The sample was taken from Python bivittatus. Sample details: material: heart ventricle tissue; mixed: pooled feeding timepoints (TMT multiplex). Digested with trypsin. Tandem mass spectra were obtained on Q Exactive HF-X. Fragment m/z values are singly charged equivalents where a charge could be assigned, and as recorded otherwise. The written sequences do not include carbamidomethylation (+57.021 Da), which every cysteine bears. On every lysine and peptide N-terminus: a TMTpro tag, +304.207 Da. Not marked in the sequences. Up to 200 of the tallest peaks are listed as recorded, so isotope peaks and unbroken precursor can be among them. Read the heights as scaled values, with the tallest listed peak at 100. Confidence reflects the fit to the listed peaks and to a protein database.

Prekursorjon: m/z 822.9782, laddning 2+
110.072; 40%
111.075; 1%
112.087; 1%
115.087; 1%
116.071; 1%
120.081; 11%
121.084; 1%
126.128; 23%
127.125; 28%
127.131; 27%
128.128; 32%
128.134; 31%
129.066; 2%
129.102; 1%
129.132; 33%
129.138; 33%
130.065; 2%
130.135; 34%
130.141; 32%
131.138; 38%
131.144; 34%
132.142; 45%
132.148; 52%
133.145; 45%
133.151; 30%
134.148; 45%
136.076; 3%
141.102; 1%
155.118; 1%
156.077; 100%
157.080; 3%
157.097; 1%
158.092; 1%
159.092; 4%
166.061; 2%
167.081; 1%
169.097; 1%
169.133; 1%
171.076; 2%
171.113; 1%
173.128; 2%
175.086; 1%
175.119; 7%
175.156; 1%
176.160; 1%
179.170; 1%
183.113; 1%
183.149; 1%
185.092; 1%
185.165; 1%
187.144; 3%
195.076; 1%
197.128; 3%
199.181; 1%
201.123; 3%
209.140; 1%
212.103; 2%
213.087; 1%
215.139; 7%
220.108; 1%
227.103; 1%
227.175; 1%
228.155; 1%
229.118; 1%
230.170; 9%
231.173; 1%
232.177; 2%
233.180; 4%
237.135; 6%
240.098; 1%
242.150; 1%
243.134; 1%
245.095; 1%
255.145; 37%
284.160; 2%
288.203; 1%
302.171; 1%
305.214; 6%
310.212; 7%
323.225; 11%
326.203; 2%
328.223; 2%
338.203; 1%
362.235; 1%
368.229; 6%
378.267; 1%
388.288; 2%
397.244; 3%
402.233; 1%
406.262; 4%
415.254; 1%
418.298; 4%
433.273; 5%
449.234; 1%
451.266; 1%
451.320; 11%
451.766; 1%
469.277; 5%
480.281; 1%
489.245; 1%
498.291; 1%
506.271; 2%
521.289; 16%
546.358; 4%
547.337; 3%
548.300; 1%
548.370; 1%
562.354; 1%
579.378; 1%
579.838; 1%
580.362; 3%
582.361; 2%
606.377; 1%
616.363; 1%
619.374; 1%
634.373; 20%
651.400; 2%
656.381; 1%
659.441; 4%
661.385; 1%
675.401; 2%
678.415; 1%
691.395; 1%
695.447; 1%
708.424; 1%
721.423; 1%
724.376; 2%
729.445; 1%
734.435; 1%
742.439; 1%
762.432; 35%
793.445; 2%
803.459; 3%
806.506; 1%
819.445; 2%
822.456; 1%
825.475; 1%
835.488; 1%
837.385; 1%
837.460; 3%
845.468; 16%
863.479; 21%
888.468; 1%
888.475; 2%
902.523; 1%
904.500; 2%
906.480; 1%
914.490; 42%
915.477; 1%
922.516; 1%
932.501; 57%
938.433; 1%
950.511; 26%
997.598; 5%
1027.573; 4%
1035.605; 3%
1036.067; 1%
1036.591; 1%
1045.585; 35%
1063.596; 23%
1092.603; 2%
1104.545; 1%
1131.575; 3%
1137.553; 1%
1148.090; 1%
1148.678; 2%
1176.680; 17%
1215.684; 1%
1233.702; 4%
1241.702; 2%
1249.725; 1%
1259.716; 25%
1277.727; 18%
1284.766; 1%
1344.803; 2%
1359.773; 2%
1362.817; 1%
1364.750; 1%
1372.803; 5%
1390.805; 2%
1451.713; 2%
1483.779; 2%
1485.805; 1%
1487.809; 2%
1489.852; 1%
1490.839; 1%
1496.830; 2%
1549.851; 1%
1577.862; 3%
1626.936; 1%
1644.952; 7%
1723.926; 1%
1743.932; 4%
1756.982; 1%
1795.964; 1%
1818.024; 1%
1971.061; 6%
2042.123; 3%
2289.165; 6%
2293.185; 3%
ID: TDLQTSLLTIVH
Estimated confidence: 0.99
PTMs: only the fixed ones
Elemental formula: C67[13C]7H126N16[15N]2O23
Error: -0.0 ppm
Explained intensity: 80%
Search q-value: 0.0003
Protein match: Leucine-rich repeat-containing protein 47 (LRRC47, A0A9F2WK42)
Species: Python bivittatus
Precursor neutral mass: 1643.942 Da
Order not fixed by the main ion series: none
Fragment assignments: 156.077 y1; 932.501 b6-H2O; 132.148 tag reporter; 132.142 tag reporter; 133.145 tag reporter; 134.148 tag reporter; 110.072 H immonium; 131.138 tag reporter; 255.145 y2; 762.432 b4; 1045.585 b7-H2O; 131.144 tag reporter; 130.135 tag reporter; 129.132 tag reporter; 129.138 tag reporter; 128.128 tag reporter; 130.141 tag reporter; 128.134 tag reporter; 133.151 tag reporter; 127.125 tag reporter; 127.131 tag reporter; 950.511 b6; 1259.716 b9-H2O; 1063.596 b7; 126.128 tag reporter; 863.479 b5; 634.373 b3; 1277.727 b9; 1176.680 b8; 521.289 b2; 845.468 b5-H2O; 310.212 internal LLT-H2O; 1644.952 p; 215.139 internal LT; 305.214 tag ion; 237.135 y2-H2O; 368.229 y3; 1372.803 b10-H2O; 469.277 y4; 406.262 b1; 197.128 internal LT-H2O; 1035.605 a7; 157.080 y1 isotope; 187.144 internal LT-CO; 201.123 internal SL; 1390.805 b10; 284.160 internal TSL-H2O; 582.361 y5; 328.223 internal LLT; 1148.678 a8; 173.128 internal SL-CO; 227.175 internal LL; 199.181 internal LL-CO; 734.435 a4; 1249.725 a9; 922.516 a6; 111.075 H immonium isotope; 606.377 a3; 1362.817 a10; 242.150 internal LQ; 695.447 y6; 229.118 internal DL; 415.254 internal TSLL; 378.267 a1; 302.171 internal TSL; 451.266 y4-H2O; 183.113 internal SL-H2O; 835.488 a5; 616.363 b3-H2O